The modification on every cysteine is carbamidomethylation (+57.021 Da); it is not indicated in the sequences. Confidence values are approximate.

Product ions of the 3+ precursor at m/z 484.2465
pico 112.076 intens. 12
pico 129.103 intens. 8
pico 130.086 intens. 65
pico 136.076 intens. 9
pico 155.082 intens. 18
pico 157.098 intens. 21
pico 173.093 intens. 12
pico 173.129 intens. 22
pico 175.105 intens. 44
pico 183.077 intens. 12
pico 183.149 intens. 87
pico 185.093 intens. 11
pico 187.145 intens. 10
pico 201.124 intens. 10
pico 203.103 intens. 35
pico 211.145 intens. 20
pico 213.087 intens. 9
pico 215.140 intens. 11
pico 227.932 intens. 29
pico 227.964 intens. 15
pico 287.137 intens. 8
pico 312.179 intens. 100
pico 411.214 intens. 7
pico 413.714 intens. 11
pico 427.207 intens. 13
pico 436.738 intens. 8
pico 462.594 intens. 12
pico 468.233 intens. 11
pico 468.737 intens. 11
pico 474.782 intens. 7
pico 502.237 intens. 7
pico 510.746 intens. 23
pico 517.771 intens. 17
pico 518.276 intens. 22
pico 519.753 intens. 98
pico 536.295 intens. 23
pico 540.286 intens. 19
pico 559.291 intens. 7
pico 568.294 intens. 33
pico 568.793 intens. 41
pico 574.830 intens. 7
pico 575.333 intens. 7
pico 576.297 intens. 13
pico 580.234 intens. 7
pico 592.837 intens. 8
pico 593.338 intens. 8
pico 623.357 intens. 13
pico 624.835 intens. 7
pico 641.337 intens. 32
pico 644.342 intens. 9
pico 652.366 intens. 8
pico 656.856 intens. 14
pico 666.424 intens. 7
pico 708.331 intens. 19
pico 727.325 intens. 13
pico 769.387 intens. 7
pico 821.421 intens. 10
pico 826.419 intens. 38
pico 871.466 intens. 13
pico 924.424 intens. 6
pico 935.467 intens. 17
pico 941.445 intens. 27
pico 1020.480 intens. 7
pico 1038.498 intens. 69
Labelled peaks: 175.11 is a2, 183.15 is internal-PL-CO, 185.09 is b2-H2O, 187.15 is internal-TL-CO, 203.10 is b2, 211.15 is internal-PL, 213.09 is internal-PD, 215.14 is internal-TL, 287.14 is internal-GQT, 312.18 is y2, 413.71 is y7^2, 427.21 is y3, 510.75 is y9-H2O^2, 519.75 is y9^2, 540.29 is y4, 576.30 is y10^2, 641.34 is y5, 826.42 is y7, 924.42 is y8-NH3, 941.45 is y8, 1020.48 is y9-H2O, 1038.50 is y9
Rank 1: TTPLPDGQTLDHR
Assignment confidence: very strong
Intensity explained: 53% | Bond coverage: 9 of 12 | Neutral mass: 1449.718 Da | Stretches of unproven order: G7-Q8, H12-R13

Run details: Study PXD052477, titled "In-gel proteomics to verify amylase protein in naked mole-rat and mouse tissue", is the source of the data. Species in the dataset: Mus musculus and Heterocephalus glaber. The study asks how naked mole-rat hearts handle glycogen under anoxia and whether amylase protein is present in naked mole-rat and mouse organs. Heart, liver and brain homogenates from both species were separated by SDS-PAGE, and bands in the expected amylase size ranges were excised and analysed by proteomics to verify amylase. Tissue homogenized in RIPA, SDS-PAGE, gel bands (22-65 kDa) excised, reduced, alkylated, trypsin digested, StageTip cleanup; nanoLC C18 on Orbitrap Exploris 480 with FAIMS (-40/-60 V), DDA top 12. Conditions of this sample: extract: in-gel tryptic digest. Digestion protease: trypsin. Note that the data were acquired on Orbitrap Exploris 480 with HCD fragmentation.